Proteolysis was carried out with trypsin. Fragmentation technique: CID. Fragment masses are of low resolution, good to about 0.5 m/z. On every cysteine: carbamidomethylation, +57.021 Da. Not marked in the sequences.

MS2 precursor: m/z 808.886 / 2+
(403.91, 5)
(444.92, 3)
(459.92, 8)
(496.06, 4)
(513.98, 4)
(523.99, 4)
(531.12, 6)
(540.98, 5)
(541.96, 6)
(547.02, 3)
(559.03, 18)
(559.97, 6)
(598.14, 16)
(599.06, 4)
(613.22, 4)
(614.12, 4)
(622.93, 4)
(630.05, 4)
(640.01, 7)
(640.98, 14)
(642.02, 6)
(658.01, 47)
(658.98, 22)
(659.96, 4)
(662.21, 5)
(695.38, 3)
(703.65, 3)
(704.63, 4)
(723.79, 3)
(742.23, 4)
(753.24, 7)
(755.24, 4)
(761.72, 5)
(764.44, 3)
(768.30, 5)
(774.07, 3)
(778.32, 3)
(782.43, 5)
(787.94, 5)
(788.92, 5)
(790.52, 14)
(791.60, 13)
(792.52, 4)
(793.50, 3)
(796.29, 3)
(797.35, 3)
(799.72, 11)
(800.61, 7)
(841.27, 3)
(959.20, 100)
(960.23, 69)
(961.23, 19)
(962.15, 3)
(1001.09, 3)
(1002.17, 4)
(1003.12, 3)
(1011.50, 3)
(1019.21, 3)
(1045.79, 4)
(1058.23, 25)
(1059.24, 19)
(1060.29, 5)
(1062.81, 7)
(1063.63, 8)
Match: NDDDVVPSLDGLTEK
Estimated probability: 90%
Mods: none; Theoretical neutral mass: 1615.7577 Da; Backbone bonds with an ion: 6 of 14; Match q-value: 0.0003; Measured neutral mass: 1615.757 Da; Order taken from the database: N1-D4, S8-L9, G11-K15
Peak labels:
| m/z | ion |
|---|---|
| 547.02 | y(5) |
| 662.21 | y(6) |
| 959.20 | y(9) |
| 1058.23 | y(10) |
| 459.92 | b(4) |
| 559.03 | b(5) |
| 658.01 | b(6) |
| 755.24 | b(7) |
| 540.98 | b(5)-H2O |
| 541.96 | b(5)-NH3 |
| 640.01 | b(6)-H2O |
| 640.98 | b(6)-NH3 |
| 630.05 | a(6) |
| 799.72 | precursor-H2O^2 |
| 559.97 | b(5) M+1 |
| 642.02 | b(6)-NH3 M+1 |
| 658.98 | b(6) M+1 |
| 960.23 | y(9) M+1 |
| 1059.24 | y(10) M+1 |